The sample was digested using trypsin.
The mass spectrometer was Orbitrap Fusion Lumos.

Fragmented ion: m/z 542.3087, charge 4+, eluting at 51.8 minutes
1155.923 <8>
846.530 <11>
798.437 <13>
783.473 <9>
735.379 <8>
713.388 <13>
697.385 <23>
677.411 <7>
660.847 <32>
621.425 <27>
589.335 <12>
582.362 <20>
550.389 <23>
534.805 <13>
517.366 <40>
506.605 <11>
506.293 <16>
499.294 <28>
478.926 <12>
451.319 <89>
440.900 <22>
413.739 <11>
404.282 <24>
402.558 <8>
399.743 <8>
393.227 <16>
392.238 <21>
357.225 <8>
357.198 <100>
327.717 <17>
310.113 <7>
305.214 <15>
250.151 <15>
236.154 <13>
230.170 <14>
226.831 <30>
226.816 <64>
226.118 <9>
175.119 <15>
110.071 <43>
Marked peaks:
110.071: immonium H
226.118: PQ internal
305.214: whole tag
310.113: DGH internal
327.717: b3 2+
392.238: b4 2+
402.558: b8 3+
404.282: b1
440.900: b9 3+
451.319: y1
506.293: b6 2+
517.366: b2
534.805: b7 2+
550.389: y2
621.425: y3
660.847: b9 2+
783.473: b4
846.530: y5
Candidates:
- (tmtpro)-VIHEIDGHDPQAVK(tmtpro) (prob. 0.99)
Modifications: a TMTpro tag on the N-terminus and a TMTpro tag on K14
Calculated monoisotopic mass: 2165.2090 Da
Precursor neutral mass: 2165.206 Da
Peptide ends: one end was not made by the enzyme
Stretches of unproven order: I5-D6, P10-Q11